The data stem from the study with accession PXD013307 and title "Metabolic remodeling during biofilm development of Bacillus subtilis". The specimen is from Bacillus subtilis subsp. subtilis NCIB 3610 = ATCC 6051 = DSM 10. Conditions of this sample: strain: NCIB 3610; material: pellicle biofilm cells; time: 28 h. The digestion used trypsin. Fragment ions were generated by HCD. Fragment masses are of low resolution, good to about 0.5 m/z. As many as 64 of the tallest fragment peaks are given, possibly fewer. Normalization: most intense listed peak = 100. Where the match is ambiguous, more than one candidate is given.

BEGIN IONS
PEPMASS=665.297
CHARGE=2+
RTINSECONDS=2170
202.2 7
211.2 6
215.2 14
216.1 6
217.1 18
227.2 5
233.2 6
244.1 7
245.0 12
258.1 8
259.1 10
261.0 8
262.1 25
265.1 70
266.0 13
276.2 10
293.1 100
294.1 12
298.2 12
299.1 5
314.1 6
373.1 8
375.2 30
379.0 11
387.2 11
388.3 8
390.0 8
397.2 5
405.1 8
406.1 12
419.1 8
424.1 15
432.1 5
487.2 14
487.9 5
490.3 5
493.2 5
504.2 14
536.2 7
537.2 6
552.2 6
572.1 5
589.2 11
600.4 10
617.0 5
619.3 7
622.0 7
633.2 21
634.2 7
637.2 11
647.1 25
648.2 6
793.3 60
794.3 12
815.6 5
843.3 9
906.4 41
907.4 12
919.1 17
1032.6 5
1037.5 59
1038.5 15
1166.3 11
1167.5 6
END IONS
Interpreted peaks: 262.1 [y2 +SR], 375.2 [y3 +L], 504.2 [y4 +E], 633.2 [y5 +E], 793.3 [y6 +C[Carbamidomethyl]], 397.2 [y6++], 906.4 [y7 +L], 1037.5 [y8 +M], 293.1 [b2 +YE], 424.1 [b3 +M], 537.2 [b4 +L], 244.1 [y2-H2O], 245.0 [y2-NH3], 487.2 [y4-NH3], 406.1 [b3-H2O], 265.1 [a2], 634.2 [y5 isotope], 794.3 [y6 isotope], 907.4 [y7 isotope], 1038.5 [y8 isotope]
Rank 1: YEMLC[Carbamidomethyl]EELSR
Match probability: 0.99
Modifications: carbamidomethylation on C5
Molecular formula: C55H88N14O20S2
Calculated mass: 1328.5741 Da
Matched intensity: 58%
Backbone bonds with an ion: 7 of 9
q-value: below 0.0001
Source protein: tRNA threonylcarbamoyladenosine biosynthesis protein TsaE (tsaE, O05515)
Location: 143-152
Neutral mass: 1328.579 Da